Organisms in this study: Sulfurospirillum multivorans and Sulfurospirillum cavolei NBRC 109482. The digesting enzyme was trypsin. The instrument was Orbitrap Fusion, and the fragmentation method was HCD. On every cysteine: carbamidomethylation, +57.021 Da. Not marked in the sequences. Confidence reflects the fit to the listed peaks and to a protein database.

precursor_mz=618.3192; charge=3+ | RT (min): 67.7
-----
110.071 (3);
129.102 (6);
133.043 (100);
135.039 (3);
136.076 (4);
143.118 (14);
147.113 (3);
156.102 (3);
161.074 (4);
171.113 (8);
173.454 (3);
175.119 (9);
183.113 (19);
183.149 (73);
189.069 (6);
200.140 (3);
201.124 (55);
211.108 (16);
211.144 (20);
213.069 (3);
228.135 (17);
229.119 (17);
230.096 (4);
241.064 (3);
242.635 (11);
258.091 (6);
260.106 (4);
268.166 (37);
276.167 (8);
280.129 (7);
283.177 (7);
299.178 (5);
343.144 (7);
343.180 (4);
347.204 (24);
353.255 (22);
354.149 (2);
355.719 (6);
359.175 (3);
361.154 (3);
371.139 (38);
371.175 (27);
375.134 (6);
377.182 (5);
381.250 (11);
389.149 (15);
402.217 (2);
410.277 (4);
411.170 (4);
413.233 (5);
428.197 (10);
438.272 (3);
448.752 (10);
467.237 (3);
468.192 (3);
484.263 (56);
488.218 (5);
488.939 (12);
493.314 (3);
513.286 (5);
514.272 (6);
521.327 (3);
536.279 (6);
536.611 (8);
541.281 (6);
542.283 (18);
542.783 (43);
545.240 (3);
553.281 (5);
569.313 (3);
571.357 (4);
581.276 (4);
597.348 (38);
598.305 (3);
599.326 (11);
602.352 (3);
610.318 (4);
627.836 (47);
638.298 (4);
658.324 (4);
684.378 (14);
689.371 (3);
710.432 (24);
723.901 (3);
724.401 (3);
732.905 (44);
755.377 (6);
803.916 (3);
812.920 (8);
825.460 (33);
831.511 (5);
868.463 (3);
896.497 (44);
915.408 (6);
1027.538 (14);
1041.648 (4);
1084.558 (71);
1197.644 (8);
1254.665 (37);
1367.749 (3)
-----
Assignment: EVCPIGIGMADIIHATR
Confidence in the match: 99%
Alternative assignments: none found
Modifications: only the fixed ones
Calculated monoisotopic mass: 1851.9335 Da
Intensity explained: 85%
Species: Sulfurospirillum multivorans
Measured neutral mass: 1851.936 Da
Residues the ladder does not order: E1-V2
Peak assignments: immonium H at 110.071, immonium C(cam) at 133.043, internal IG-CO at 143.118, internal GM-CO at 161.074, internal IG at 171.113, y1 at 175.119, internal PI-CO at 183.149, internal GM at 189.069, a2 at 201.124, b2-H2O at 211.108, internal PI at 211.144, internal GIG at 228.135, b2 at 229.119, internal CP-CO at 230.096, y4++ at 242.635, internal CP at 258.091, internal VC at 260.106, internal PIG at 268.166, y2 at 276.167, y5++ at 299.178, y3 at 347.204, y6++ at 355.719, internal GIGM at 359.175, a3 at 361.154, b3-H2O at 371.139, internal CPI at 371.175, internal GMAD at 375.134, internal PIGI at 381.250, b3 at 389.149, y7++ at 413.233, internal CPIG at 428.197, internal PIGIG at 438.272, y8++ at 448.752, y4-NH3 at 467.237, b4-H2O at 468.192, y4 at 484.263, y14+++ at 488.939, y9++ at 514.272, y15+++ at 542.283, y10++ at 542.783, internal PIGIGM at 569.313, b5-H2O at 581.276, y5 at 597.348, y11++ at 599.326, y12++ at 627.836, b6-H2O at 638.298, y13++ at 684.378, y6 at 710.432, y14-H2O++ at 723.901, y14-H2O++ M+1 at 724.401, y14++ at 732.905, y15-H2O++ at 803.916, y15++ at 812.920, y7 at 825.460, y8 at 896.497, y9 at 1027.538, y10 at 1084.558, y11 at 1197.644, y12 at 1254.665, y13 at 1367.749